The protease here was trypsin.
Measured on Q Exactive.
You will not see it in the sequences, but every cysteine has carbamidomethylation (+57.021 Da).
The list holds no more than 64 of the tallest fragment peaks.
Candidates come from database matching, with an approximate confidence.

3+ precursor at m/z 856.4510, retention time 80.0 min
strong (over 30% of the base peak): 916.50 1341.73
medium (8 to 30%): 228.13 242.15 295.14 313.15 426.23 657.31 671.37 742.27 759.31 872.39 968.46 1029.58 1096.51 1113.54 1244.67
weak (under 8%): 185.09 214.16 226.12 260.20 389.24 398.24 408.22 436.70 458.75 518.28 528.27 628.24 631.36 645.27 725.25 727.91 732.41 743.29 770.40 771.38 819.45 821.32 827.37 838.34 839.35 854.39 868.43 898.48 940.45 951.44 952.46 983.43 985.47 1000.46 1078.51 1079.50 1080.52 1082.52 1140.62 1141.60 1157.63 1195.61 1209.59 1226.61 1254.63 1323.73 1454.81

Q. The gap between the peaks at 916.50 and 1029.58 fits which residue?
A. The observed gap, 113.08, agrees with the residue mass of leucine or isoleucine (L/I), 113.08.

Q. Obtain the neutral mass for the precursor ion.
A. 2566.331 Da, calculated as (m/z − 1.00728) × 3.

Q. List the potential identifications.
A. LNMDGNNLIQIPSQLPSTLEELK
Probability correct: 0.99
Also possible: none in contention

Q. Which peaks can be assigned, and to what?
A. 916.50 y8, 1341.73 y12, 313.15 int PSQ, 1029.58 y9, 872.39 b8, 671.37 y12²⁺, 426.23 int QIPS, 295.14 int PSQ-H2O, 1244.67 y11, 657.31 int PSTLEE, 242.15 int IQ, 759.31 b7, 1113.54 b10, 228.13 b2, 1096.51 b10-NH3, 968.46 b9-NH3, 742.27 b7-NH3, 1226.61 b11, 985.47 b9, 458.75 y8²⁺, 819.45 y7, 214.16 int IQ-CO, 185.09 int PS, 1140.62 y10-NH3, 1209.59 b11-NH3, 518.28 y4, 1157.63 y10, 854.39 b8-H2O, 260.20 y2, 898.48 y8-H2O, 528.27 int PSTLE, 1454.81 y13, 631.36 y5, 727.91 y13²⁺, 628.24 b6-NH3, 732.41 y6, 645.27 b6, 389.24 y3

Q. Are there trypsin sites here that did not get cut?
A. None.